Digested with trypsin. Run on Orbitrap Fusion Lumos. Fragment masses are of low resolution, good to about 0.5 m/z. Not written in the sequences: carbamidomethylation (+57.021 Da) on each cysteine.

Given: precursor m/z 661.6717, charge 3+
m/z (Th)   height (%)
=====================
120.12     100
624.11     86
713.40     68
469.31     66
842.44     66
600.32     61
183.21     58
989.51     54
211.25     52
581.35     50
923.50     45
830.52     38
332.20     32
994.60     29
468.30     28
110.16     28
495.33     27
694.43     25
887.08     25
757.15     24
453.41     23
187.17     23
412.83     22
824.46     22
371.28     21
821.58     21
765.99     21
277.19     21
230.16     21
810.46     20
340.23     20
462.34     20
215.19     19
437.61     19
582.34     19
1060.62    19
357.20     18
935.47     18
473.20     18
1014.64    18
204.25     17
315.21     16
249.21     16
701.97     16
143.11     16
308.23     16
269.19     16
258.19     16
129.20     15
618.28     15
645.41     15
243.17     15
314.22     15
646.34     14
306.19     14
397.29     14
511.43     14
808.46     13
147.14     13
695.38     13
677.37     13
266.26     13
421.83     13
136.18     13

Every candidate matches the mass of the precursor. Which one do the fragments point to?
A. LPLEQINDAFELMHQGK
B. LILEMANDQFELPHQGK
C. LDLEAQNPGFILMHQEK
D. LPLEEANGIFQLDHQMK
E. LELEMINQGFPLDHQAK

LPLEQINDAFELMHQGK, option A. Matched b and y ions per candidate: 25 for A, 8 for B, 5 for C, 9 for D and 4 for E.

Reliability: 99%
Ions assigned:
- 110.16: immonium H
- 120.12: immonium F
- 147.14: y(1)
- 183.21: a(2)
- 187.17: y(2)-NH3
- 204.25: y(2)
- 211.25: b(2)
- 314.22: y(3)-H2O
- 315.21: y(3)-NH3
- 332.20: y(3)
- 357.20: y(6)(2+)
- 421.83: y(7)(2+)
- 453.41: b(8)-H2O(2+) or b(4)
- 462.34: b(8)(2+)
- 469.31: y(4)
- 495.33: y(8)(2+)
- 581.35: b(5)
- 600.32: y(5)
- 624.11: y(16)(3+)
- 645.41: y(11)(2+)
- 677.37: b(6)-NH3
- 694.43: b(6)
- 701.97: y(12)(2+)
- 713.40: y(6)
- 765.99: y(13)(2+)
- 808.46: b(7)
- 821.58: y(14)-H2O(2+)
- 824.46: y(7)-H2O
- 830.52: y(14)(2+)
- 842.44: y(7)
- 887.08: y(15)(2+)
- 923.50: b(8)
- 935.47: y(16)(2+)
- 989.51: y(8)
- 994.60: b(9)
- 1060.62: y(9)